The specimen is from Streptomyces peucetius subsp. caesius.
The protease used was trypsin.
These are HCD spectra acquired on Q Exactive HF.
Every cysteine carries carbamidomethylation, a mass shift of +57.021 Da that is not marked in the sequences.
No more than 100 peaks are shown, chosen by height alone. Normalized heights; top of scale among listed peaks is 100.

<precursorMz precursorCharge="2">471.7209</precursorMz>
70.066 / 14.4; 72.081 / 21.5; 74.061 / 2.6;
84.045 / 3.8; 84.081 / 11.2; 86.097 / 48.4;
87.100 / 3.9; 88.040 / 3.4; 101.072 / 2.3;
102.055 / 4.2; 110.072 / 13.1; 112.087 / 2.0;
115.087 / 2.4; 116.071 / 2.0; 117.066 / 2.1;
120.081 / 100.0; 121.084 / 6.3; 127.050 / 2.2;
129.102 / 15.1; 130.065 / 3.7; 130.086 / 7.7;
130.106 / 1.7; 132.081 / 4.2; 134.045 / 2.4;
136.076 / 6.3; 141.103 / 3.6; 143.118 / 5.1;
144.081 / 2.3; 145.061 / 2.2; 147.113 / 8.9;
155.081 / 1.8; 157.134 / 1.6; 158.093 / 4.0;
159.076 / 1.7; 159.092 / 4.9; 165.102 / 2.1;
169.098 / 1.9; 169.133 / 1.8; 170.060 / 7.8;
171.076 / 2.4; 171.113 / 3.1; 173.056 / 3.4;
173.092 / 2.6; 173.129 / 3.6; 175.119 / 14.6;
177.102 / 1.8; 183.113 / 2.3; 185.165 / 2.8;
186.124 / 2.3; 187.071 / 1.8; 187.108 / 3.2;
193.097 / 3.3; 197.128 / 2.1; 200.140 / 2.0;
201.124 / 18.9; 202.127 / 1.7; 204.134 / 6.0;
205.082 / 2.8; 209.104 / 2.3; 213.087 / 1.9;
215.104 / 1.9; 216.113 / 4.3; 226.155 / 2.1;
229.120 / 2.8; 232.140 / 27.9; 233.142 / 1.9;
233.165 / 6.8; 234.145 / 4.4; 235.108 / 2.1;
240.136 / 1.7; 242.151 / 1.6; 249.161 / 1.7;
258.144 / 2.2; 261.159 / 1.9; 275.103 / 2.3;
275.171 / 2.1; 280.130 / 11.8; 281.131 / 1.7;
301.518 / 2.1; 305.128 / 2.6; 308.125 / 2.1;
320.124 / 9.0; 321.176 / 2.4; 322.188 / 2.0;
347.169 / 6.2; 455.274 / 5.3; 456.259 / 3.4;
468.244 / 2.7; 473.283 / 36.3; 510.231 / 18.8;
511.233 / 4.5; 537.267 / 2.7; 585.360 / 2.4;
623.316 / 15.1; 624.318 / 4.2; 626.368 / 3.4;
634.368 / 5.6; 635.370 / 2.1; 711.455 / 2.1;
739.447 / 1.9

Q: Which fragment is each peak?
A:
ion	m/z
y1 +R	175.119
y2 +G	232.140
y3 +D	347.169
y4 +Y	510.231
y5 +L	623.316
b2 +DG	173.056
b3 +F	320.124
y1-NH3	158.093
a1	88.040
a2	145.061
FL-CO internal	233.165
FL internal	261.159
Imm-L/I	86.097
Imm-R-NH3	112.087
Imm-F	120.081
Imm-Y	136.076
Imm-L/I 13C	87.100
Imm-F 13C	121.084
y2 13C	233.142
y4 13C	511.233
y5 13C	624.318

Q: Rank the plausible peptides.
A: DGFLYDGR
ID confidence: 99%

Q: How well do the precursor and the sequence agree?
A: Calc. m/z 471.7194, error +3.1 ppm.